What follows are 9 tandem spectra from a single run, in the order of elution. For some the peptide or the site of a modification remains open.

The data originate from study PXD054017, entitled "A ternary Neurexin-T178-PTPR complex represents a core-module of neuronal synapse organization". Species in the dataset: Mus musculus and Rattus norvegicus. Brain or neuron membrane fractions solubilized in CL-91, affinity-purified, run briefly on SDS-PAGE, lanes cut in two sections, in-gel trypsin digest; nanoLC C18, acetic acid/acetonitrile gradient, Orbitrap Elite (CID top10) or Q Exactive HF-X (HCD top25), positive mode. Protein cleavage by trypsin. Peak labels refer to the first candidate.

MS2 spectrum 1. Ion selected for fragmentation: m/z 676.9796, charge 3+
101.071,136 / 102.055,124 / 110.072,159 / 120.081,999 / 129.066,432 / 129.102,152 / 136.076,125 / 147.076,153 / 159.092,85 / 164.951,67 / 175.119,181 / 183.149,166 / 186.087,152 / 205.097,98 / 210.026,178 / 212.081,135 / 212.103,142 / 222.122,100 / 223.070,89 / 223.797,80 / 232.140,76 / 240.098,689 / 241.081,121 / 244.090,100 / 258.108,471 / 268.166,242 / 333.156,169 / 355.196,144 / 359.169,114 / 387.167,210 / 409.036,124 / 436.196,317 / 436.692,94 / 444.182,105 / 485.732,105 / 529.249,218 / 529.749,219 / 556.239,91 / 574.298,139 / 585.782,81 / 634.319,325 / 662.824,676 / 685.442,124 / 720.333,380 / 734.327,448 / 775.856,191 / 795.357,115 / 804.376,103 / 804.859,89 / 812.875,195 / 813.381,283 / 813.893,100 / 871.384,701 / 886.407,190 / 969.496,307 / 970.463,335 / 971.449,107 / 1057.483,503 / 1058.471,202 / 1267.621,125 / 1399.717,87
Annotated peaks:
- 101.071: Q immonium
- 102.055: a1
- 110.072: H immonium
- 120.081: F immonium
- 129.066: internal AG
- 175.119: y1
- 186.087: internal GQ
- 205.097: internal FG
- 232.140: y2
- 240.098: b2-H2O
- 241.081: b2-NH3
- 258.108: b2
- 268.166: internal GPI
- 333.156: internal QFG
- 355.196: internal GPIS
- 387.167: b3-H2O
- 436.196: y8++
- 444.182: b4-H2O
- 485.732: y9++
- 529.249: y10++
- 529.749: y10++ isotope
- 574.298: y6
- 585.782: y11++
- 634.319: y12++
- 662.824: y13++
- 720.333: y14++
- 734.327: y7
- 775.856: y15-NH3++
- 804.376: y16-NH3++
- 812.875: y16++
- 813.381: y16++ isotope
- 871.384: y8
- 886.407: y17++
- 970.463: y9
- 1057.483: y10
- 1267.621: y12
Top candidate: EQFGQDGPISVHC[Carbamidomethyl]S[Formyl]AGVGR
Match confidence: high
Share of listed intensity explained: 76%
Measured neutral mass: 2027.917 Da

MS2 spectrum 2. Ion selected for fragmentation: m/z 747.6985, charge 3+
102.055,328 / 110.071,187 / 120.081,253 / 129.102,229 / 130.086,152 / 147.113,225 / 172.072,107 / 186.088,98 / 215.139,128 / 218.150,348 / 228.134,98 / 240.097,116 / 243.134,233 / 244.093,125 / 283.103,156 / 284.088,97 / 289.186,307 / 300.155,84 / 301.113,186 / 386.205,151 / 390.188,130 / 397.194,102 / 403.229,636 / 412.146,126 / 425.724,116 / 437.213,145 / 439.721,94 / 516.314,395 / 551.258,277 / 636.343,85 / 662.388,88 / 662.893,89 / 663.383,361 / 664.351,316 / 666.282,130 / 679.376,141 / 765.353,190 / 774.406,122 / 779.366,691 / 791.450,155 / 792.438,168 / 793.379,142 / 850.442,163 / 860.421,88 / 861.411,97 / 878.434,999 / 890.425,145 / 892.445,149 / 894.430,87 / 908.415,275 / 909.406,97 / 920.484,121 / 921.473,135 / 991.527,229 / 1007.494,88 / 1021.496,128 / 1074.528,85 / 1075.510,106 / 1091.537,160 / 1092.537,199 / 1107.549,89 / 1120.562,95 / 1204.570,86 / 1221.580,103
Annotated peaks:
- 102.055: E immonium
- 110.071: H immonium
- 120.081: F immonium
- 129.102: y1-H2O
- 130.086: y1-NH3
- 147.113: y1
- 172.072: internal GN
- 186.088: internal NA
- 215.139: internal EL-CO
- 218.150: y2
- 228.134: internal NI
- 243.134: internal EL
- 244.093: internal NE
- 283.103: internal EGN-H2O
- 289.186: y3
- 300.155: b3
- 301.113: internal EGN
- 386.205: y4-NH3
- 390.188: b7++
- 403.229: y4
- 437.213: b4
- 516.314: y5
- 551.258: b5
- 663.383: y6
- 774.406: y7-NH3
- 779.366: b7
- 791.450: y7
- 894.430: y16-NH3++
- 908.415: b8
- 920.484: y8
- 1021.496: b9
- 1074.528: y10-NH3
- 1091.537: y10
- 1092.537: y10 isotope
Top candidate: LGEHNIDELEGNEQFINAAK
Match confidence: moderate
Measured neutral mass: 2240.074 Da

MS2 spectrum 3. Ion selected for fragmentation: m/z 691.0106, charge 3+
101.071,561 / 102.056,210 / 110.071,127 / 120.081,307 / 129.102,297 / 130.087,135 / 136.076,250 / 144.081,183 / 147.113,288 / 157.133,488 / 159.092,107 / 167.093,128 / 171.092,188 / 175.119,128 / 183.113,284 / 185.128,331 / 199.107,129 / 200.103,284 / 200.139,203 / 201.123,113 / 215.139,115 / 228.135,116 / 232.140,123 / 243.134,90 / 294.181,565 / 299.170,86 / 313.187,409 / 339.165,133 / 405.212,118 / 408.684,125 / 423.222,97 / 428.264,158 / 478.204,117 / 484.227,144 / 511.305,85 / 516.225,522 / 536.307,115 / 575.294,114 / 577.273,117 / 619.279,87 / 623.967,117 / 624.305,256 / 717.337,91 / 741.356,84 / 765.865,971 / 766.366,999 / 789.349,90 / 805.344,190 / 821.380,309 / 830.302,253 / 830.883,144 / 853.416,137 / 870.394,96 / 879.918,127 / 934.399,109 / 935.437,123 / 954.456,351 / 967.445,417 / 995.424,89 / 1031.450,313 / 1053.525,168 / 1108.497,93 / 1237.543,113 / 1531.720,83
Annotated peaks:
- 101.071: Q immonium
- 102.056: E immonium
- 110.071: H immonium
- 120.081: F immonium
- 129.102: y1-H2O
- 130.087: y1-NH3
- 147.113: y1
- 157.133: a2
- 185.128: b2
- 294.181: y2
- 299.170: internal AQV
- 313.187: b3
- 405.212: y3-H2O
- 423.222: y3
- 478.204: internal PGEH[Carbamidomethyl]
- 536.307: y4
- 577.273: internal PGEH[Carbamidomethyl]V
- 624.305: y10++
- 717.337: y12++
- 765.865: y13++
- 766.366: y13++ isotope
- 821.380: y14-H2O++
- 853.416: y7
- 879.918: y15++
- 935.437: y16-NH3++
- 954.456: y8
- 1053.525: y9
Top candidate: LAQVEPGEH[Carbamidomethyl]VTGMELEFK
Match confidence: moderate
Measured neutral mass: 2070.010 Da

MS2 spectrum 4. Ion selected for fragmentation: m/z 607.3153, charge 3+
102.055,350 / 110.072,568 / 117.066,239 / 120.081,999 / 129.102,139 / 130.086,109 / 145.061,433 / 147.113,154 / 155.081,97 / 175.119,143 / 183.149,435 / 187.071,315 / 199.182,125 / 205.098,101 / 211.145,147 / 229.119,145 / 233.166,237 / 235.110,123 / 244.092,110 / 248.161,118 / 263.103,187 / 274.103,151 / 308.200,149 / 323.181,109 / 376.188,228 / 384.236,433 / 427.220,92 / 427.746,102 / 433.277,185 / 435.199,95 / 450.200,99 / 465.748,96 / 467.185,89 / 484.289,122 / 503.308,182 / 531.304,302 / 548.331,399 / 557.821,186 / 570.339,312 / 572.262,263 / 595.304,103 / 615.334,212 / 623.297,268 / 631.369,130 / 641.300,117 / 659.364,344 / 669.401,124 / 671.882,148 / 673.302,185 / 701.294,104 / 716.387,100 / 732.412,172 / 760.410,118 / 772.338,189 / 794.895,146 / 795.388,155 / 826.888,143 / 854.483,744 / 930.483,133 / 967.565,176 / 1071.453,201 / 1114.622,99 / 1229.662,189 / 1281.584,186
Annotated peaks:
- 102.055: E immonium
- 110.072: H immonium
- 117.066: a2
- 120.081: F immonium
- 129.102: y1-H2O
- 130.086: y1-NH3
- 145.061: b2
- 147.113: y1
- 187.071: internal GE
- 205.098: internal GF
- 229.119: internal ID
- 244.092: internal GEG
- 248.161: y2
- 263.103: internal DF
- 274.103: b3
- 323.181: internal HK[Carbamidomethyl]
- 376.188: internal FID
- 427.746: y7++
- 433.277: y3
- 484.289: y8++
- 557.821: y9++
- 570.339: y4
- 615.334: y10++
- 669.401: y5
- 671.882: y11++
- 854.483: y7
- 967.565: y8
- 1229.662: y10
Top candidate: SGEGFIDFIGQVHK[Carbamidomethyl]TK
Match confidence: high
Share of listed intensity explained: 52%
Measured neutral mass: 1818.924 Da

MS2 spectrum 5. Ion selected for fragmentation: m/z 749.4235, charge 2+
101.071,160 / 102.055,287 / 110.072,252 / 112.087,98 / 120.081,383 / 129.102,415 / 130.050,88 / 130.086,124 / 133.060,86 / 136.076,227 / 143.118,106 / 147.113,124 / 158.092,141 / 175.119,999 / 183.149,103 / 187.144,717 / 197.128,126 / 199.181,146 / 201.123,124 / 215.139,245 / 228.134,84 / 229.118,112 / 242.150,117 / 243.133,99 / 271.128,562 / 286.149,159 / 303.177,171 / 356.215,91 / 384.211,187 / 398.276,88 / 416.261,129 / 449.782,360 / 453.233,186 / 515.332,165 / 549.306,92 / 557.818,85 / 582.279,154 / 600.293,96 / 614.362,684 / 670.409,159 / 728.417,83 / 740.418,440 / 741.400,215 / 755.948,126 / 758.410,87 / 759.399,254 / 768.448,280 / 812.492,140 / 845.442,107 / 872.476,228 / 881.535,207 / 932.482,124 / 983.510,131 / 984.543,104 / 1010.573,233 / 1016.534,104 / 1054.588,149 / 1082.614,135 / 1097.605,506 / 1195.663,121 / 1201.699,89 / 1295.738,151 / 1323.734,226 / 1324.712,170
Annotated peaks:
- 101.071: Q immonium
- 102.055: E immonium
- 112.087: R-NH3 immonium
- 158.092: y1-NH3
- 175.119: y1
- 201.123: internal IS
- 228.134: internal LN
- 242.150: internal IQ
- 243.133: a2
- 271.128: b2
- 286.149: y2-NH3
- 303.177: y2
- 356.215: a3
- 384.211: b3
- 416.261: y3
- 449.782: y7++
- 453.233: b4-H2O
- 515.332: y4
- 549.306: y9-NH3++
- 557.818: y9++
- 582.279: b5-H2O
- 600.293: b5
- 614.362: y10++
- 740.418: precursor-H2O++
- 768.448: y6-NH3
- 881.535: y7-NH3
- 983.510: b8
- 1010.573: y8-NH3
- 1097.605: y9-NH3
- 1195.663: b10
- 1295.738: a11
- 1323.734: b11
Top candidate: [Formyl]-IEISELNRVIQR
Match confidence: high
Share of listed intensity explained: 57%
Measured neutral mass: 1496.832 Da

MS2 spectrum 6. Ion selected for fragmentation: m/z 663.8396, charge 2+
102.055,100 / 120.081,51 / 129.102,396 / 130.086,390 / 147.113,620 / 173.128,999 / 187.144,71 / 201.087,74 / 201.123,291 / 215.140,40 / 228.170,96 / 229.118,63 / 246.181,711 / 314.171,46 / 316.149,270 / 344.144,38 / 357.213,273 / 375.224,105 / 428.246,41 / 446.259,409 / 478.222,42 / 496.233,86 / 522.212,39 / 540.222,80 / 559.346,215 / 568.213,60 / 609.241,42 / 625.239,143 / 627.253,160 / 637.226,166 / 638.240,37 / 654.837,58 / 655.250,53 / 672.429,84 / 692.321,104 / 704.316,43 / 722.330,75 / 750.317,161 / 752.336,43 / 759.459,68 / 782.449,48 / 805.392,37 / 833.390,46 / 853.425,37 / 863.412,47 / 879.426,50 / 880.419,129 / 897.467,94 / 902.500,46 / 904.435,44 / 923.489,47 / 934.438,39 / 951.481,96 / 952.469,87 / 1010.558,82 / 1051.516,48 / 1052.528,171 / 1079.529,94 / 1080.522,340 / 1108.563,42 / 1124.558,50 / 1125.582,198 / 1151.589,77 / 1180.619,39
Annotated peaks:
- 102.055: E immonium
- 129.102: y1-H2O
- 130.086: y1-NH3
- 147.113: y1
- 173.128: a2
- 201.087: internal AE
- 201.123: b2
- 228.170: y2-H2O
- 229.118: internal LD
- 246.181: y2
- 314.171: internal IAE
- 316.149: b3
- 357.213: y3-H2O
- 375.224: y3
- 428.246: y4-H2O
- 446.259: y4
- 540.222: a5
- 559.346: y5
- 568.213: b5
- 627.253: a6
- 654.837: precursor-H2O++
- 655.250: b6
- 672.429: y6
- 750.317: b7-H2O
- 759.459: y7
- 863.412: b8-H2O
- 934.438: b9-H2O
Top candidate: SLDLDSIIAEVK and an aluminium ion in place of three protons (+23.958 Da), position not fixed by the fragments
Match confidence: high
Measured neutral mass: 1325.665 Da

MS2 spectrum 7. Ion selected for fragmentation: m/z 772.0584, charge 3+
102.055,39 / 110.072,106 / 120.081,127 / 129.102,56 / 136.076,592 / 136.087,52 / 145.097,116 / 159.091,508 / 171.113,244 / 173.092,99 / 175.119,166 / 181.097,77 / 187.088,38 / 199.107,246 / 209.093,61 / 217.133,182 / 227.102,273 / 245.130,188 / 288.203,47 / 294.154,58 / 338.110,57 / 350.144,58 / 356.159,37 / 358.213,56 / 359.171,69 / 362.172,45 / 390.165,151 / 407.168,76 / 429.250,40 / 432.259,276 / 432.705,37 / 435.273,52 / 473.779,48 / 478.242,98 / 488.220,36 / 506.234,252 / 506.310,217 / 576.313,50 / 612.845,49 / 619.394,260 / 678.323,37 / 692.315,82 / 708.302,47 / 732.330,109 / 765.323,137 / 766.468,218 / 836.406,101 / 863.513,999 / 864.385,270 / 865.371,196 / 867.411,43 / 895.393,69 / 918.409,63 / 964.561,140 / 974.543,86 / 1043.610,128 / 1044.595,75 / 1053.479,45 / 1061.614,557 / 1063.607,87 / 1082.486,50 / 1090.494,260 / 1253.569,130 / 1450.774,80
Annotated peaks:
- 102.055: E immonium
- 110.072: H immonium
- 120.081: F immonium
- 136.076: Y immonium
- 145.097: a2
- 159.091: W immonium
- 171.113: internal PT-CO
- 173.092: b2
- 175.119: y1
- 181.097: internal PT-H2O
- 199.107: internal PT
- 209.093: internal PE-H2O
- 217.133: internal PF-CO
- 227.102: internal PE
- 245.130: internal PF
- 288.203: y2
- 294.154: internal HGV
- 350.144: internal PDH
- 358.213: internal PFL
- 359.171: b3
- 362.172: internal YPT
- 390.165: internal PEY
- 407.168: internal PDHG
- 429.250: internal PFLA
- 432.259: y7++
- 432.705: b8++
- 435.273: y3
- 473.779: y8-H2O++
- 506.234: internal PDHGV
- 506.310: y4
- 612.845: y10++
- 619.394: y5
- 708.302: b6
- 765.323: b7
- 766.468: y6
- 836.406: a8
- 863.513: y7
- 864.385: b8
- 964.561: y8
- 1043.610: y9-H2O
- 1044.595: y9-NH3
- 1061.614: y9
- 1090.494: b10
- 1253.569: b11
- 1450.774: y12
Top candidate: TAWPDHGVPEYPTPFLAFLR
Match confidence: very high
Share of listed intensity explained: 86%
Measured neutral mass: 2313.153 Da

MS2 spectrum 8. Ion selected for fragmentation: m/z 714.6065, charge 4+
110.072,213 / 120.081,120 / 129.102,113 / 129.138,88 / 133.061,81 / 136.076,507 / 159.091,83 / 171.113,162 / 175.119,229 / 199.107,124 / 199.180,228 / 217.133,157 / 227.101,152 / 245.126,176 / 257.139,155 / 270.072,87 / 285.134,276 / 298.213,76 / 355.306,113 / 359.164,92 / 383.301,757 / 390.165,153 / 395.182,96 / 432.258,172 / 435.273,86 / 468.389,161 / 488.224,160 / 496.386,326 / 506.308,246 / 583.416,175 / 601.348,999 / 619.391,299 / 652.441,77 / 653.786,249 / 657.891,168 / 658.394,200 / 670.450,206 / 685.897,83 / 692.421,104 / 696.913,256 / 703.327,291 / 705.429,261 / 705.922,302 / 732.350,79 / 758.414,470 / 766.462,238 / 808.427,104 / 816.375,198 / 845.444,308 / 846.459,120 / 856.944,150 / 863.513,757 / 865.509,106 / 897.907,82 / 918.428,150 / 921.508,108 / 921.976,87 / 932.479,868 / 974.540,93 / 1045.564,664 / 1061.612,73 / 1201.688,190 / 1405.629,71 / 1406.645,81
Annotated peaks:
- 110.072: H immonium
- 120.081: F immonium
- 136.076: Y immonium
- 159.091: W immonium
- 175.119: y1
- 257.139: a2
- 285.134: b2
- 390.165: internal PEY
- 395.182: b3-H2O
- 432.258: y7++
- 435.273: y3
- 488.224: internal PD[Dehydrated]HGV
- 506.308: y4
- 619.391: y5
- 653.786: b11++
- 703.327: b12++
- 732.350: b6
- 766.462: y6
- 816.375: b14++
- 863.513: y7
- 897.907: b15++
- 918.428: b7
- 1061.612: y9
- 1405.629: b12
Top candidate: HFQFTAWPD[Dehydrated]HGVPEYPTPFLAFLR
Match confidence: high
Share of listed intensity explained: 35%
Measured neutral mass: 2854.397 Da

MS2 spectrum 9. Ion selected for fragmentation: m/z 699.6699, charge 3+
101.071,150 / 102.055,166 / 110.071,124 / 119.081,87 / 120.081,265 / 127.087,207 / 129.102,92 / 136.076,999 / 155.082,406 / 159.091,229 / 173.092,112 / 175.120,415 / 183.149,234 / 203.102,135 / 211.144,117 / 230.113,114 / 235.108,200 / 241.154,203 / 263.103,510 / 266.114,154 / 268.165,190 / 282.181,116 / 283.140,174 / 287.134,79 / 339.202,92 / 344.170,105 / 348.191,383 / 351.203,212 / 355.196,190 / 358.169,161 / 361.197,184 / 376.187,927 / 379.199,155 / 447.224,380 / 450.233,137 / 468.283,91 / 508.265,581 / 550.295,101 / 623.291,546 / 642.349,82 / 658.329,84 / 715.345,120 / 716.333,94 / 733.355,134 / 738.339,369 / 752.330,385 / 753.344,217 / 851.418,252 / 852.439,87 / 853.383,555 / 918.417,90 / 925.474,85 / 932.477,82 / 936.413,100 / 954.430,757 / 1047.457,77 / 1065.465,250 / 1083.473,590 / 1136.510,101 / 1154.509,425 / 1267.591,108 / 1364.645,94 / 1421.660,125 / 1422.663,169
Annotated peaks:
- 101.071: Q immonium
- 102.055: E immonium
- 120.081: F immonium
- 127.087: internal GP-CO
- 136.076: Y immonium
- 155.082: internal GP
- 159.091: W immonium
- 173.092: internal AT
- 175.120: y1
- 183.149: internal PL-CO
- 203.102: internal TT
- 211.144: internal PL
- 230.113: internal TQ
- 235.108: a2
- 263.103: b2
- 268.165: internal GPL
- 282.181: internal PLA
- 283.140: internal QGP
- 287.134: internal TQG
- 339.202: internal GPLA
- 344.170: y2-NH3
- 348.191: a3
- 358.169: internal ATQG
- 361.197: y2
- 376.187: b3
- 447.224: b4
- 508.265: y3
- 623.291: y4
- 715.345: b7-H2O
- 733.355: b7
- 752.330: y5
- 853.383: y6
- 925.474: b9-H2O
- 936.413: y7-H2O
- 954.430: y7
- 1065.465: y8-H2O
- 1083.473: y8
- 1136.510: y9-H2O
- 1154.509: y9
- 1267.591: y10
- 1364.645: y11
- 1421.660: y12
- 1422.663: y12 isotope
Top candidate: [Formyl]-AYIATQGPLAETTEDFWR
Match confidence: high
Share of listed intensity explained: 80%
Measured neutral mass: 2095.988 Da